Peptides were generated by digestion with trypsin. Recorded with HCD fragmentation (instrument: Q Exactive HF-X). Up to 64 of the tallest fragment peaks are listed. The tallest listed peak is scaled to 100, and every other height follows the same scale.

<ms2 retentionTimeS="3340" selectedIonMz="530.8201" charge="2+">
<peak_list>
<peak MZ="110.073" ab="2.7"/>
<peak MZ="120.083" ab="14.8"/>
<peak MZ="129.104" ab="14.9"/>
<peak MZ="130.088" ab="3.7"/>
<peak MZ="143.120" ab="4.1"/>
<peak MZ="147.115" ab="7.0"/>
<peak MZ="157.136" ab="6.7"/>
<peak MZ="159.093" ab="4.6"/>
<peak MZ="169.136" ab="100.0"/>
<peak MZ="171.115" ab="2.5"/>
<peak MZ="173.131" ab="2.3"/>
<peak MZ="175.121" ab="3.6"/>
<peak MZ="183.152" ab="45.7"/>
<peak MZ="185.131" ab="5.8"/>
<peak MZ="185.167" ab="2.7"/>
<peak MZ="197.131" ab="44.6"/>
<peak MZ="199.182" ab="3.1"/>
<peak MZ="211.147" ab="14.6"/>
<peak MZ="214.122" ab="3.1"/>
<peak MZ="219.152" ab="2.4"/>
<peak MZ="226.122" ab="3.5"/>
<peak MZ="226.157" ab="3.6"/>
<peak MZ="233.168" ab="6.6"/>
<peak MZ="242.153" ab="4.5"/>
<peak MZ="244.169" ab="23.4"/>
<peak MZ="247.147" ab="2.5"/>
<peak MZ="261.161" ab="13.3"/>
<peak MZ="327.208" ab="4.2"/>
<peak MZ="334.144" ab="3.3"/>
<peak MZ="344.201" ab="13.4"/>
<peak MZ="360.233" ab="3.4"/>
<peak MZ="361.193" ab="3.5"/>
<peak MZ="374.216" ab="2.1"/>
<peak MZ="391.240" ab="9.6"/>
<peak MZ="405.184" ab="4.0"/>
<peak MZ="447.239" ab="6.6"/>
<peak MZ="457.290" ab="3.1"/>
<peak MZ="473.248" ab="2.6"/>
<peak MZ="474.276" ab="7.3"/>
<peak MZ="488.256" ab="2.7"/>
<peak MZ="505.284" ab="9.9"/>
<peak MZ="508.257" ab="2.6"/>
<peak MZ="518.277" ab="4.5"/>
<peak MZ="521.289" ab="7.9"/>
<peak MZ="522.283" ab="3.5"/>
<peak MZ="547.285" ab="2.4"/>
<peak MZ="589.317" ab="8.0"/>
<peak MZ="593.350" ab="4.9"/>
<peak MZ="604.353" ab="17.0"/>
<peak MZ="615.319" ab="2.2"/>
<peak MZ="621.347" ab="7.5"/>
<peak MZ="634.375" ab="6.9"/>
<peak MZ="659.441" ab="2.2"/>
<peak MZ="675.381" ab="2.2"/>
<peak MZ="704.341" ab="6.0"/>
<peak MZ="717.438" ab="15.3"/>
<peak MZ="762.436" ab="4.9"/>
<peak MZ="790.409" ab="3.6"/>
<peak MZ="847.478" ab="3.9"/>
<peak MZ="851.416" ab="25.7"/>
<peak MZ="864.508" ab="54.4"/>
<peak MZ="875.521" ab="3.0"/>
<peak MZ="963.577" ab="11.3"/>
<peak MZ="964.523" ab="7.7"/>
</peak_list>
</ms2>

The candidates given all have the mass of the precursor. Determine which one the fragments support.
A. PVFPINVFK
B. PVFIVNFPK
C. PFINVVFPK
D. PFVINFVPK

Which one? B, PVFIVNFPK.

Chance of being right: 0.99
Assignments:
F immonium: 120.083
y1-H2O: 129.104
y1-NH3: 130.088
y1: 147.115
a2: 169.136
b2: 197.131
internal VN: 214.122
internal VF-CO: 219.152
y2-H2O: 226.157
internal FI-CO: 233.168
y2: 244.169
internal VF: 247.147
internal FI: 261.161
internal IVN: 327.208
b3: 344.201
internal VFI: 360.233
internal VNF: 361.193
y3-NH3: 374.216
y3: 391.240
b4: 457.290
internal FIVN: 474.276
y4-NH3: 488.256
y4: 505.284
y5: 604.353
y6: 717.438
y7-NH3: 847.478
y7: 864.508
y8: 963.577